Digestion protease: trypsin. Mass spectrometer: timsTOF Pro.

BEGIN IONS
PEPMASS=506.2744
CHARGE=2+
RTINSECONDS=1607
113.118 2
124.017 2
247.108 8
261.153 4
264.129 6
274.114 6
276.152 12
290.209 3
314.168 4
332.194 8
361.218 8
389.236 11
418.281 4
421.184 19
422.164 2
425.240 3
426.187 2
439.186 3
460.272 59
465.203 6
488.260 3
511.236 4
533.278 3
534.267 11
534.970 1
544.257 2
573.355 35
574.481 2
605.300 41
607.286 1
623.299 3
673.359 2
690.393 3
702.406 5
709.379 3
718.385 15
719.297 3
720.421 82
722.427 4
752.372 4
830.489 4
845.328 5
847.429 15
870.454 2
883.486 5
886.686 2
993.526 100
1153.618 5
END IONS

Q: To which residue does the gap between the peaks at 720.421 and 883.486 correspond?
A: Gap of 163.065 observed, consistent with residue mass 163.063 for tyrosine (Y).

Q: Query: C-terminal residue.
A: Lysine, K.

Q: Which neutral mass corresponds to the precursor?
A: That works out to 1010.534 Da: (m/z − 1.00728) × 2.

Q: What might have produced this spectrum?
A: QYFIAIEK
ID confidence: secure
Other contenders: -

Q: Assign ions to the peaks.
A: 264.129 a2, 274.114 b2-H2O, 276.152 y2, 314.168 int. AIE, 332.194 int. FIA, 389.236 y3, 421.184 b3-H2O, 422.164 b3-NH3, 460.272 y4, 534.267 b4-H2O, 573.355 y5, 605.300 b5-H2O, 702.406 y6-H2O, 718.385 b6-H2O, 720.421 y6, 847.429 b7-H2O, 883.486 y7

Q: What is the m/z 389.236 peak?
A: The peak at m/z 389.236 is assigned to y3, which represents the last 3 residues (IEK), charge 1+.

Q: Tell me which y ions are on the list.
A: y2, y3, y4, y5, y6 and y7.

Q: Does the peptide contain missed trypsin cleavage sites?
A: None.

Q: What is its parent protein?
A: RNA helicase (PDIGIT_LOCUS2463, A0A9W4U6V0), residues 240 to 247.